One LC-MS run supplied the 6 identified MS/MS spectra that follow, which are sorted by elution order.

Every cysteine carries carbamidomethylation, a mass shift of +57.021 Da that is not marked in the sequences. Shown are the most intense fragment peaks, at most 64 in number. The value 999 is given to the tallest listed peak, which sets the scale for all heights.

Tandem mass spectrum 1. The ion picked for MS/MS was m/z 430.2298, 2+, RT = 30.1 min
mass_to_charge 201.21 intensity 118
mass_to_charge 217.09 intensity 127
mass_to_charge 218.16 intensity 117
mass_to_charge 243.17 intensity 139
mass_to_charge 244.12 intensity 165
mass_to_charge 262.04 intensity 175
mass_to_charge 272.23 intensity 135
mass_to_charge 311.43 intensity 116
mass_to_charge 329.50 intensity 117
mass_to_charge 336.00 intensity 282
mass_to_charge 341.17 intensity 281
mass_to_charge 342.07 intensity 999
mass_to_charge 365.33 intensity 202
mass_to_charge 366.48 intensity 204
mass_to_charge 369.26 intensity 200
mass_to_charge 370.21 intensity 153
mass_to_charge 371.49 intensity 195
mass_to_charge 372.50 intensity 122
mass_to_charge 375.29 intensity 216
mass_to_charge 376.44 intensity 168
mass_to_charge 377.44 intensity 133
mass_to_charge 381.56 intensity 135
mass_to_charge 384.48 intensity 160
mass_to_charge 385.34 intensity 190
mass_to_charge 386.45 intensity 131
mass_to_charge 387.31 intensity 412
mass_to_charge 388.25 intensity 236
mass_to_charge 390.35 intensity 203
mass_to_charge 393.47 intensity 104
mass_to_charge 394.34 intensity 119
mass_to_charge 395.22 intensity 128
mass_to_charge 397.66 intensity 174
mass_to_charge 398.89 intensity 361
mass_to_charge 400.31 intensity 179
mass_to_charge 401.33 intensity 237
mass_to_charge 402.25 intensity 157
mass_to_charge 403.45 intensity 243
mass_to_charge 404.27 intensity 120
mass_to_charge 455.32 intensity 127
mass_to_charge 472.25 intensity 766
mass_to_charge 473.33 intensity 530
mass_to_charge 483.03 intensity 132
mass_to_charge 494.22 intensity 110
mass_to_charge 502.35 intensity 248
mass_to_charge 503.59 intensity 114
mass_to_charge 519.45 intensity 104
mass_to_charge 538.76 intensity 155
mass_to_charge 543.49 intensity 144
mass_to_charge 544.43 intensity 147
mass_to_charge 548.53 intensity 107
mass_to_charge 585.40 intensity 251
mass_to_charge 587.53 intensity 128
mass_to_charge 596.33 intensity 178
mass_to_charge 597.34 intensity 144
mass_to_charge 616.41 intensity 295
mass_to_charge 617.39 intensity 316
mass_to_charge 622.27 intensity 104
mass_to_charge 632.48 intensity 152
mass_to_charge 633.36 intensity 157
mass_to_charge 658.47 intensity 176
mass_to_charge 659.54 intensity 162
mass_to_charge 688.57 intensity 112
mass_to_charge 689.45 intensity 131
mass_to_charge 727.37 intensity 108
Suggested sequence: ELDNLQK
P(correct): 90%
Peak annotations: 243.17: b2, 388.25: y3, 472.25: b4, 502.35: y4, 585.40: b5, 617.39: y5

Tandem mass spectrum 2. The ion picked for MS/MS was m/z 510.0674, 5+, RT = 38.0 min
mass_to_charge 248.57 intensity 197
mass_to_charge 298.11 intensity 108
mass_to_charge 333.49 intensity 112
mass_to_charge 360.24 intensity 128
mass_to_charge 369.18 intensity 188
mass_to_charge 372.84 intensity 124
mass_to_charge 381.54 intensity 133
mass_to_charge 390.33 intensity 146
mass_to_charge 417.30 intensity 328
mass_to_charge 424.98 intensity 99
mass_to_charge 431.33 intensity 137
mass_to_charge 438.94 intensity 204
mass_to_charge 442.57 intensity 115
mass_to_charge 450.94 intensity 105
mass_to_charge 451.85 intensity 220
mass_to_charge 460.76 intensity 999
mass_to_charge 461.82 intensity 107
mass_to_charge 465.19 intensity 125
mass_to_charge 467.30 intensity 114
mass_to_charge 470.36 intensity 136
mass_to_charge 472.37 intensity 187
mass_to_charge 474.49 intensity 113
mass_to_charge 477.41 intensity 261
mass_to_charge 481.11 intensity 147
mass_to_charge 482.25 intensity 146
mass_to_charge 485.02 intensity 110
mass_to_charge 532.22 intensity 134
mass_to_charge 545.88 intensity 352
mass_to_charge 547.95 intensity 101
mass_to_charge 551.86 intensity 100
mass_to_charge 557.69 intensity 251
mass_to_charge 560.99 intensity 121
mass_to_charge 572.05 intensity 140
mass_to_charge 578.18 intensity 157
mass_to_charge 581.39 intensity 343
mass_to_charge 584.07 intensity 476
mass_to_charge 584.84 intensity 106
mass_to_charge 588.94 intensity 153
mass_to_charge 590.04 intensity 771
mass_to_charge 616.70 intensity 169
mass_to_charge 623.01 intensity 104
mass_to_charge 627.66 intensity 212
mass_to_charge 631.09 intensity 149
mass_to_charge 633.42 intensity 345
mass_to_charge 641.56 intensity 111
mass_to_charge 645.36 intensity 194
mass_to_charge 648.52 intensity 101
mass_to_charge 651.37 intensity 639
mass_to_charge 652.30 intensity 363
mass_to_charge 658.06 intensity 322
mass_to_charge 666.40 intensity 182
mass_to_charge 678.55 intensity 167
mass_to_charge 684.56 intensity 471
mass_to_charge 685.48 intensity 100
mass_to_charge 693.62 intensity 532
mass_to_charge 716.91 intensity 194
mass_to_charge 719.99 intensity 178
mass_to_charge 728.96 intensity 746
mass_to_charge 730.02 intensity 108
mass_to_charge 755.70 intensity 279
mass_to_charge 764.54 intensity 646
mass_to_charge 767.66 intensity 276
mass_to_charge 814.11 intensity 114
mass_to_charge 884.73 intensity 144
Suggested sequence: RHSDVALPHTEAAAAVSAETTAGKR
P(correct): 99%
Peak annotations: 248.57: b4++, 298.11: b5++, 360.24: y3, 390.33: b7++, 417.30: y8++, 431.33: y4, 438.94: b8++ or b12+++, 460.76: y9++, 532.22: y5, 545.88: y11++, 581.39: y12++, 590.04: y18+++, 633.42: y6, 651.37: y20+++, 658.06: b12++, 666.40: b6, 684.56: y21+++ or b13-H2O++, 693.62: b13++, 728.96: b14++, 764.54: b15++, 767.66: y16++, 814.11: b16++

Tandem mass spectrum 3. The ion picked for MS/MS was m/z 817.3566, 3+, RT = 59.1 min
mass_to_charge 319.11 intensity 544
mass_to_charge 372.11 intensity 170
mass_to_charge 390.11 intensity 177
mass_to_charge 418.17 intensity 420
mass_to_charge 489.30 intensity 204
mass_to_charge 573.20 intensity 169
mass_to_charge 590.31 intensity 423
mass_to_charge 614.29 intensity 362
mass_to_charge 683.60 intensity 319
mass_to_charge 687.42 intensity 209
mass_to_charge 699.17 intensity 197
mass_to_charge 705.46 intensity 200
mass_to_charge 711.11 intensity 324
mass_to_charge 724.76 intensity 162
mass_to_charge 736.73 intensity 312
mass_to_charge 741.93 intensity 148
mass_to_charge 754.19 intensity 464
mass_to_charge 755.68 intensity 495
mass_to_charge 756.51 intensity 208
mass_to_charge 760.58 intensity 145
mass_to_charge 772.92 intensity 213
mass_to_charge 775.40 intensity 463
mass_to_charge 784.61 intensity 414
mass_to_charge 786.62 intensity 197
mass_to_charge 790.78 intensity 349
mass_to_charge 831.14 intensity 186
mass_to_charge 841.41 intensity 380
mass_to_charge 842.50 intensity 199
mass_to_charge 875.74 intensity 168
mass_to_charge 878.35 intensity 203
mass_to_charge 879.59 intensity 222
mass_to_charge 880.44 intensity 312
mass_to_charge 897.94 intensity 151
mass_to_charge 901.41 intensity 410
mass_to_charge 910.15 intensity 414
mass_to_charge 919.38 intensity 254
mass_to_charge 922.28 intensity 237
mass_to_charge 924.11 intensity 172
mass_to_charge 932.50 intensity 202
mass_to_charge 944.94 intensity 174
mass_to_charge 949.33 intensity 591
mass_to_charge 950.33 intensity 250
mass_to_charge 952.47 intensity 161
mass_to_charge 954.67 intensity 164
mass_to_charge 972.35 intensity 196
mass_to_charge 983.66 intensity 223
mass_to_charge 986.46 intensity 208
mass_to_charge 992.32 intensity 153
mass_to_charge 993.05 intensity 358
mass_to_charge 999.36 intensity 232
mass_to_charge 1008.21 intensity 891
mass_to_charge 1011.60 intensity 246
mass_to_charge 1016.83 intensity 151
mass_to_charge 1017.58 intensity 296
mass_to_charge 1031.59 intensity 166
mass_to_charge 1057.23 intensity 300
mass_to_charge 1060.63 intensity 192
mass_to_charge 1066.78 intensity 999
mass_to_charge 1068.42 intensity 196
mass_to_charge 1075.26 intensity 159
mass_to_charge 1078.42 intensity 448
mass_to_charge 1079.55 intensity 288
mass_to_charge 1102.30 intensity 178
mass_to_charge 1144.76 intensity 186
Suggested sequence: (pyro)-QILEM(ox)SAEEDNLEEDDTAVSGR
P(correct): 99%
Peak annotations: 319.11: y3, 418.17: y4, 489.30: y5, 573.20: b10++ or y6-NH3, 590.31: y6, 614.29: b5, 705.46: y7, 711.11: y13++, 775.40: y14++, 901.41: b8, 919.38: y17++, 949.33: y9, 950.33: y9 iso1, 972.35: b17-H2O++, 992.32: y18++, 1016.83: b18++, 1057.23: y19++, 1066.78: b19++, 1078.42: y10, 1079.55: y10 iso1

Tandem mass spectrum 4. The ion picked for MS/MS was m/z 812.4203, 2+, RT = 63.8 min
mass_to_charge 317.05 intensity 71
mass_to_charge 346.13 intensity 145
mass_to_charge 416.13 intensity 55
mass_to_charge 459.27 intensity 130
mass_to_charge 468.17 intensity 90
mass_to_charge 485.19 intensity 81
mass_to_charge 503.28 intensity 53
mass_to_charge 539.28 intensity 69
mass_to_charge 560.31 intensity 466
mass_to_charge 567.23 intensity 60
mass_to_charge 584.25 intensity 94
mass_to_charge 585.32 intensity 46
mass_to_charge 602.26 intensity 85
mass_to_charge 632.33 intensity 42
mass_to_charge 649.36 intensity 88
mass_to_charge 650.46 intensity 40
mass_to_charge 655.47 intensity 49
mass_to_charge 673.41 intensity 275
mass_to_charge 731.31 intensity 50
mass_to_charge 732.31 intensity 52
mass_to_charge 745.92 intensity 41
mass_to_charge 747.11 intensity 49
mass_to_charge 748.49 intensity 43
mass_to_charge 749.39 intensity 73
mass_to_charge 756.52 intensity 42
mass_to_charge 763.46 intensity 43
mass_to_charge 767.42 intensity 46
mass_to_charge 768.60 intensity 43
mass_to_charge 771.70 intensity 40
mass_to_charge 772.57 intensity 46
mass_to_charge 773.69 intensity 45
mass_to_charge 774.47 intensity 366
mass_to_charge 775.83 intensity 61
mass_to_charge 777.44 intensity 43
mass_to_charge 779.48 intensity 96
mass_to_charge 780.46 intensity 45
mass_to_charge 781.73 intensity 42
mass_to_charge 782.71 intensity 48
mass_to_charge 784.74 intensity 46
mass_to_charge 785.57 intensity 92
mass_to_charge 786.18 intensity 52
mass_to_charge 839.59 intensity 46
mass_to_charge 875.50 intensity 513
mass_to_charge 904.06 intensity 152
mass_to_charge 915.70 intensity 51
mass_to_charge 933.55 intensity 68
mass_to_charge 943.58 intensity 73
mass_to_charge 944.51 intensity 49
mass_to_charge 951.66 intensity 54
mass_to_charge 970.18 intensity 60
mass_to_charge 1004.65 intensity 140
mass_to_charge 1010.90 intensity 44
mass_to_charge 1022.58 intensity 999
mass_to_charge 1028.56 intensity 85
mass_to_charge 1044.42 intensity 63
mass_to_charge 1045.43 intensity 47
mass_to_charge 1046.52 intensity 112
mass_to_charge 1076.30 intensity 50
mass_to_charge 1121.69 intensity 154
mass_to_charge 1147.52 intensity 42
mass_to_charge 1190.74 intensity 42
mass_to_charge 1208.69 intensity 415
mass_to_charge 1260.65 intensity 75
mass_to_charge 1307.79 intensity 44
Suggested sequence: SNDVSVFTTLTINGR
P(correct): 99%
Peak annotations: 317.05: b3, 346.13: y3, 416.13: b4, 459.27: y4, 485.19: b5-H2O, 503.28: b5, 560.31: y5, 584.25: b6-H2O, 602.26: b6, 655.47: y6-H2O, 673.41: y6, 731.31: b7-H2O, 732.31: b7-NH3, 749.39: b7, 756.52: y7-H2O, 774.47: y7, 875.50: y8, 933.55: b9-H2O, 1004.65: y9-H2O, 1022.58: y9, 1046.52: b10-H2O, 1121.69: y10, 1147.52: b11-H2O, 1190.74: y11-H2O, 1208.69: y11, 1260.65: b12-H2O, 1307.79: y12

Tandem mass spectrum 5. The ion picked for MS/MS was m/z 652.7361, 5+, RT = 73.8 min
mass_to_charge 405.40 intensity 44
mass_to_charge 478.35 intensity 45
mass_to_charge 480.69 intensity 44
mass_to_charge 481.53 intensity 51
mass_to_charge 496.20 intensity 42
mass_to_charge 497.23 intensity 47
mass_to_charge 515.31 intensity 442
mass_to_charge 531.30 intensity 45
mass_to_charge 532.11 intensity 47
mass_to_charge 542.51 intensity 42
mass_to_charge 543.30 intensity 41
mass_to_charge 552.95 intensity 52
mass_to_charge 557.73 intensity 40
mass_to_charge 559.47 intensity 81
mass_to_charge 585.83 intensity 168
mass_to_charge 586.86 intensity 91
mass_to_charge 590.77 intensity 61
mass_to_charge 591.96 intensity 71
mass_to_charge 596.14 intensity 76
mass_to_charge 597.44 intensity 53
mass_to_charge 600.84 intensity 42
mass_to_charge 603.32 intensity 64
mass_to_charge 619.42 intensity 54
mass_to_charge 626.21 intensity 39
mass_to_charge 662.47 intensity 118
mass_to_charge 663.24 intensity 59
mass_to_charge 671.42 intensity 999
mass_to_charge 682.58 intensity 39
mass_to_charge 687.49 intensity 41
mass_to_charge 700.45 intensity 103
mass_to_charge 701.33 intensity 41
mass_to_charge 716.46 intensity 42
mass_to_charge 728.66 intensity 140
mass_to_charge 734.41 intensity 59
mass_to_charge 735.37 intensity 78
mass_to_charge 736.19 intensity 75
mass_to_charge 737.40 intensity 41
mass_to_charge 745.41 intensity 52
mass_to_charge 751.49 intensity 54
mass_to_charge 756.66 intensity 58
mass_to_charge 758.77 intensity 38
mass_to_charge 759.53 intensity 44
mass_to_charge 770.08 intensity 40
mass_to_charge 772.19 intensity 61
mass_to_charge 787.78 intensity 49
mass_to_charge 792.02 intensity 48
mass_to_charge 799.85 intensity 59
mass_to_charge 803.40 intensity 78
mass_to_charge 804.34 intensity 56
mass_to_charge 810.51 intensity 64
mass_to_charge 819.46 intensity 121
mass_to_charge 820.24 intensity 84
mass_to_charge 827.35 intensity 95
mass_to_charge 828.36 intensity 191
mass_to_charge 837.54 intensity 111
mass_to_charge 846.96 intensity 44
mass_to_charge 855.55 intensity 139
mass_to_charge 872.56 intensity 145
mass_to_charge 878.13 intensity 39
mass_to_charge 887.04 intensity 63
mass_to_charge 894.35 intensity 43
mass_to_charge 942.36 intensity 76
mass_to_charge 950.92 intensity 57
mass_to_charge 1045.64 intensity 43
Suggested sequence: LFGLGASLLTQASTLMSVQPEADTQGQPSPSK
P(correct): 90%
Peak annotations: 515.31: y5, 559.47: b6, 671.42: y13++, 700.45: y7, 701.33: y7 iso1, 759.53: b8, 819.46: y16-H2O++, 828.36: y8, 837.54: b17-H2O++, 872.56: b9

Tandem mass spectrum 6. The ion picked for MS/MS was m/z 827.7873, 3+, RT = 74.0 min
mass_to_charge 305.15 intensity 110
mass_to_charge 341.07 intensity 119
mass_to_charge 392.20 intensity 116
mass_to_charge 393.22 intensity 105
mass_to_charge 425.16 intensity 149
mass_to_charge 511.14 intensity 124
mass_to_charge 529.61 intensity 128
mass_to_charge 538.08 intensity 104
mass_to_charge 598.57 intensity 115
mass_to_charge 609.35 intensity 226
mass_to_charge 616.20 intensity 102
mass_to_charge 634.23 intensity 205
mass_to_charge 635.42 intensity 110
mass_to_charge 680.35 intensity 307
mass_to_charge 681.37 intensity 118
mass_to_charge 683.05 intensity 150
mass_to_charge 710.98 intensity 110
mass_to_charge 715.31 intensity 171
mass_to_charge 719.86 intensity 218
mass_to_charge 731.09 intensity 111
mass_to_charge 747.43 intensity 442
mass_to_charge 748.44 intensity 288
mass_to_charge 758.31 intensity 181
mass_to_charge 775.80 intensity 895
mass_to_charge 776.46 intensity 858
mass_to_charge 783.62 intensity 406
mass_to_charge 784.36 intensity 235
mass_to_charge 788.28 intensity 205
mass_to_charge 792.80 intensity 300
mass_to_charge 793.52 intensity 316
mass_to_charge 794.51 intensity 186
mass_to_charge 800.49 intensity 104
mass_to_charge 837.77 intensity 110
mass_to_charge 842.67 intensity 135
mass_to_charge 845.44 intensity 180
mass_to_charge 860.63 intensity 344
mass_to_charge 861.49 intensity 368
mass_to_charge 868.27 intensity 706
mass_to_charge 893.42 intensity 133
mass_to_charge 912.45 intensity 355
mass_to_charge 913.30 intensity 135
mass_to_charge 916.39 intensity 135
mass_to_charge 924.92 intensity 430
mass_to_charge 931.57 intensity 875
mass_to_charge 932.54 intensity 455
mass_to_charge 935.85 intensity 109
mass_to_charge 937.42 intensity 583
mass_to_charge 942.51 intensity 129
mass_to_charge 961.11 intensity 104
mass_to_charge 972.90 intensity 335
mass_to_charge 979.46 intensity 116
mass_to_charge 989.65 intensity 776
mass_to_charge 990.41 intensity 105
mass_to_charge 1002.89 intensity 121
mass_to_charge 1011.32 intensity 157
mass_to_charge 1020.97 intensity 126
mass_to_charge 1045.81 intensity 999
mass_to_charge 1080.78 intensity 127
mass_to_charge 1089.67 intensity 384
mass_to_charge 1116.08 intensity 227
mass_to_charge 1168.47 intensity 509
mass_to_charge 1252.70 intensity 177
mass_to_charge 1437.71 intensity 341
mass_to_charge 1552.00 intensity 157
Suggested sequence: (pyro)-QEALLAAISEKDANIALLELSASK
P(correct): 99%
Peak annotations: 305.15: y3, 392.20: y4, 425.16: b4, 609.35: b6, 634.23: y6, 635.42: y6 iso1, 680.35: b7, 681.37: b7 iso1, 719.86: b14++, 747.43: y7, 775.80: b15++, 793.52: b8, 794.51: b8 iso1, 845.44: y16++, 860.63: y8, 868.27: b17++, 924.92: b18++, 931.57: y9, 932.54: y9 iso1, 937.42: y18++, 972.90: y19++, 1045.81: b20++, 1116.08: b22-NH3++ or b22-H2O++, 1168.47: b23++, 1252.70: b12, 1437.71: b14

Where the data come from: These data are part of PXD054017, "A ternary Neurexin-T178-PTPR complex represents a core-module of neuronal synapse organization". Species listed for the study: Mus musculus and Rattus norvegicus. Conditions of this sample: material: brain membrane fraction; treatment: affinity purification with anti-NXPH1; method: Orbitrap Elite, CID top10. Proteins were subjected to digestion with trypsin. Fragmentation = CID. Fragment tolerance: 0.5 m/z.